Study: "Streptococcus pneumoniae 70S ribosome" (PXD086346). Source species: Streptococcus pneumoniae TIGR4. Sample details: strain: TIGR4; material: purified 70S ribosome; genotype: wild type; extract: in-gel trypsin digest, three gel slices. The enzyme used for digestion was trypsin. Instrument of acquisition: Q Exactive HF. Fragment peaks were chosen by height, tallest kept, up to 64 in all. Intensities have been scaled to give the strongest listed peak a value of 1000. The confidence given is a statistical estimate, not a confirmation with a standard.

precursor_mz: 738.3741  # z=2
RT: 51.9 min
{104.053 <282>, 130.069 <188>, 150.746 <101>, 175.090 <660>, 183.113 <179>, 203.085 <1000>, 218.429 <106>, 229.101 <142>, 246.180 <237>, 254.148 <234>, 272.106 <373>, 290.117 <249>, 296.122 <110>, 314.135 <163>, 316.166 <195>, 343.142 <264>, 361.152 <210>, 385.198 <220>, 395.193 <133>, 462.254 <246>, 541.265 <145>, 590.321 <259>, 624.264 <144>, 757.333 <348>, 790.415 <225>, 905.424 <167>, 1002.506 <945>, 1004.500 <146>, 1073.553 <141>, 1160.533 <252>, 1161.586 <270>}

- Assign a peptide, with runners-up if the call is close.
  MAISAPDTVQTDVK 99%

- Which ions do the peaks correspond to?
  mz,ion
104.05,imm M
175.09,a2
203.09,b2
246.18,y2
296.12,int PDT-H2O
314.14,int PDT
316.17,b3
385.20,b4-H2O
462.25,y4
590.32,y5
790.42,y7
1002.51,y9
1073.55,y10

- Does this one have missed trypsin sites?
  None present.

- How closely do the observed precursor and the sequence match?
  The deviation from the calculated m/z of 738.3741 is -0.1 ppm.

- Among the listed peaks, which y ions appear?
  y2, y4, y5, y7, y9 and y10.